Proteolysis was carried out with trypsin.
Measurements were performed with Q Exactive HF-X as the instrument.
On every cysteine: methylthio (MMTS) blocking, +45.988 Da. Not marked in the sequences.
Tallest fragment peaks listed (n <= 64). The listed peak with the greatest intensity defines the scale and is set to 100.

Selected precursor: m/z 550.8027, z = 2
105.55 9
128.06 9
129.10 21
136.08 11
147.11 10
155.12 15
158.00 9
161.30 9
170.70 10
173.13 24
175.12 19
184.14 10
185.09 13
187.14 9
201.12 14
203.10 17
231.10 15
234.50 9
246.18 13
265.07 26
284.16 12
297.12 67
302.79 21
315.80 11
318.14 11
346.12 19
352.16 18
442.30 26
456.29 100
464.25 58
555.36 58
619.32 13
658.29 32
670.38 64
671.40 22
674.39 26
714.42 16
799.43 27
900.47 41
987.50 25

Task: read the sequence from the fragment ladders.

At charge 2+, a precursor m/z of 550.8027 gives a neutral mass of 1099.591 Da.

y ladder (C-terminus first), start = water + proton (19.018):
y1 175.12: +156.10 = R
y? 456.29: +281.17 = residues not identified by this step
y? 555.36: +99.07 = V
y? 670.38: +115.02 = D
y? 799.43: +129.05 = E
y? 900.47: +101.04 = T
y? 987.50: +87.03 = S
Gap between the last y ion and the whole peptide (MH+): 113.10 = L/I

Result: LSTEDV[281.17 Da]R, incomplete where a mass is shown. L is written for L/I.

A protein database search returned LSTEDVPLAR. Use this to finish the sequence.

- PLA: calculated 281.174, observed 281.17
Calculated mass 1099.587 Da; observed 1099.591 Da.

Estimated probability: 0.99
What each peak is:
m/z 175.12: y1
m/z 456.29: y4
m/z 555.36: y5
m/z 670.38: y6
m/z 799.43: y7
m/z 900.47: y8
m/z 987.50: y9
m/z 201.12: b2
m/z 284.16: b3-H2O
m/z 173.13: a2
m/z 203.10: internal TE-CO
m/z 231.10: internal TE
m/z 346.12: internal TED